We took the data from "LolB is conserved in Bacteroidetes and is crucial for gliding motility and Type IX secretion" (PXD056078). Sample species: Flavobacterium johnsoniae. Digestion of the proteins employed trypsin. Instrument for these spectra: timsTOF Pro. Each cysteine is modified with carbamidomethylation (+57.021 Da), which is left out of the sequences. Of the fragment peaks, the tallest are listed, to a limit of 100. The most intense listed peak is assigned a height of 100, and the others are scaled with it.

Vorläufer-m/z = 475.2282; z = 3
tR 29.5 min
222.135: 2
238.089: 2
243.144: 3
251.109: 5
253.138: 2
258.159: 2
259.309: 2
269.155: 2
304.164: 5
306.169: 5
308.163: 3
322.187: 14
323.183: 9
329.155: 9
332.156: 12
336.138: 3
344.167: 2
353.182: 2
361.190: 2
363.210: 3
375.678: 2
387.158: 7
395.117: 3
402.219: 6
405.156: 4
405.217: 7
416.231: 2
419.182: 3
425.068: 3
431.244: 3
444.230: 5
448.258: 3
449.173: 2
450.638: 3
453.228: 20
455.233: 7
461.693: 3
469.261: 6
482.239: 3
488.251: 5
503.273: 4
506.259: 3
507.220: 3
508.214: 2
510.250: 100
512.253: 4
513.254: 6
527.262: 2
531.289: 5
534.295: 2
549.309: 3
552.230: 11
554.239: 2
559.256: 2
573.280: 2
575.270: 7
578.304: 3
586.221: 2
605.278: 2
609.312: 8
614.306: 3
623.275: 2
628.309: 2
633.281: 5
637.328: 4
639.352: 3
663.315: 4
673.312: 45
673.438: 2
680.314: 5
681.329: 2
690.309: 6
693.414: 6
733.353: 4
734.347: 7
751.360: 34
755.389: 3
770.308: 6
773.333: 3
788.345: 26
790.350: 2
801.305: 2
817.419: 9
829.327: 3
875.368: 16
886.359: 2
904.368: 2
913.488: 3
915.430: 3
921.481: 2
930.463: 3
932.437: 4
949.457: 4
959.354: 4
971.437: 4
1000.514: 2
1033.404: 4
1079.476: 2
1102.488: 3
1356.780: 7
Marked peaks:
322.19 → y2 +FR
453.23 → y3 +M
510.25 → y4 +G
673.31 → y5 +Y
788.35 → y6 +D
875.37 → y7 +S
448.26 → b4
549.31 → b5 +T
751.36 → b7 +SD
971.44 → b9 +YG
1102.49 → b10 +M
531.29 → b5-H2O
733.35 → b7-H2O
734.35 → b7-NH3
336.14 → GMF internal
Best hit: AKFTTSDYGMFR - 0.99
Modified residues: none; Molecular formula: C64H94N16O19S; Share of listed intensity explained: 47%; Backbone bonds with an ion: 7 of 11; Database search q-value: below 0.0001; Order taken from the database: A1-T4, F11-R12